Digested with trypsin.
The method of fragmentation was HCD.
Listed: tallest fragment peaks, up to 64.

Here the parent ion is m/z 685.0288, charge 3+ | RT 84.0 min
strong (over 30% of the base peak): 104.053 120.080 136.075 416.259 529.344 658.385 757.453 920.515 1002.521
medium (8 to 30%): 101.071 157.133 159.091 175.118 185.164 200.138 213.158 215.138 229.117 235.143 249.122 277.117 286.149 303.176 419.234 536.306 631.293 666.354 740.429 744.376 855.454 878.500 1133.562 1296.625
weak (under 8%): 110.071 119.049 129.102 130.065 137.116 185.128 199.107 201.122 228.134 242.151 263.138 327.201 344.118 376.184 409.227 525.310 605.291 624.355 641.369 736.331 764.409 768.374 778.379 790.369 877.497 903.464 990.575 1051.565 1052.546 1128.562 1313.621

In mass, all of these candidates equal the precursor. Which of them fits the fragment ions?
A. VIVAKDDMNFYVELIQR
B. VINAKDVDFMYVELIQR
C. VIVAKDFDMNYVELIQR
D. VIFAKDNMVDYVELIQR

Pick B, VINAKDVDFMYVELIQR.

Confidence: 99%
Fragment ions:
* 101.07 = Q immonium
* 104.05 = M immonium
* 120.08 = F immonium
* 136.08 = Y immonium
* 175.12 = y1
* 185.16 = a2
* 200.14 = int(AK)
* 201.12 = int(VE-CO)
* 213.16 = b2
* 228.13 = int(IN)
* 229.12 = int(VE)
* 235.14 = int(YV-CO)
* 263.14 = int(YV)
* 286.15 = y2-NH3
* 303.18 = y2
* 327.20 = b3
* 416.26 = y3
* 529.34 = y4
* 658.39 = y5
* 740.43 = b7
* 757.45 = y6
* 855.45 = b8
* 920.52 = y7
* 1002.52 = b9
* 1051.57 = y8
* 1133.56 = b10
* 1296.63 = b11